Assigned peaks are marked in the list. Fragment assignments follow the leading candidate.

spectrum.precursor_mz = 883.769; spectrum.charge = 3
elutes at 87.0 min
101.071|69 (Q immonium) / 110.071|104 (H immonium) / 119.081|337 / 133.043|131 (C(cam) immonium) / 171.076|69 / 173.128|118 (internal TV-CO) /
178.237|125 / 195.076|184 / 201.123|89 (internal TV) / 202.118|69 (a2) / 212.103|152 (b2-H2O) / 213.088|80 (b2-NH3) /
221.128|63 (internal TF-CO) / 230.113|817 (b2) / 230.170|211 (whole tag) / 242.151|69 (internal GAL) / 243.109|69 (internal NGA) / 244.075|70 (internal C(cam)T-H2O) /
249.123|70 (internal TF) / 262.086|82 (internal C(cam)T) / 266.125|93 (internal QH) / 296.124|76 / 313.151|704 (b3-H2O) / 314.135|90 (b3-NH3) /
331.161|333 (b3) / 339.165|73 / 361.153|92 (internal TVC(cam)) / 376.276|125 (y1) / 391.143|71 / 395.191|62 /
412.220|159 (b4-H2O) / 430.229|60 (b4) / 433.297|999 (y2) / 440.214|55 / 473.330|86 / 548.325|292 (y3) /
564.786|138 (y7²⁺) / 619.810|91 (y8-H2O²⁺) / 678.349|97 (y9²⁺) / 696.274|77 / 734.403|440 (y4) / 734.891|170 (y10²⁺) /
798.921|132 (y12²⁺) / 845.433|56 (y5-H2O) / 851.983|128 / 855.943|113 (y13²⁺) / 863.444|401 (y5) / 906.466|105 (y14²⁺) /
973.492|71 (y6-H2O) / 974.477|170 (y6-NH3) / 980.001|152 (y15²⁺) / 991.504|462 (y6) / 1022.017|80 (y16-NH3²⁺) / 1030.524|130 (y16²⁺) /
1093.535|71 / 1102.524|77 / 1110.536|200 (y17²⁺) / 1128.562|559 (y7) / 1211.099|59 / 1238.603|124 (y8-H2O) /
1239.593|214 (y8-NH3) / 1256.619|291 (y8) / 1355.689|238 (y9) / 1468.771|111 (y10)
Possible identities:
1. TQTVC(cam)TFTNGALVQHQEWDGK(tmt) (prob. 99%)
Mods: carbamidomethylation on C5 and a TMT 6/10/11-plex tag on K21; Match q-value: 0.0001; Order not shown by the fragments: T1-Q2, G10-A11

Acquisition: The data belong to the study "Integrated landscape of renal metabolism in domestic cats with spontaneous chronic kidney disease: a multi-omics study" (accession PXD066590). The sample was prepared from Felis catus. The sample: material: kidney medulla. Digest: trypsin. Instrument used: Orbitrap Fusion Lumos.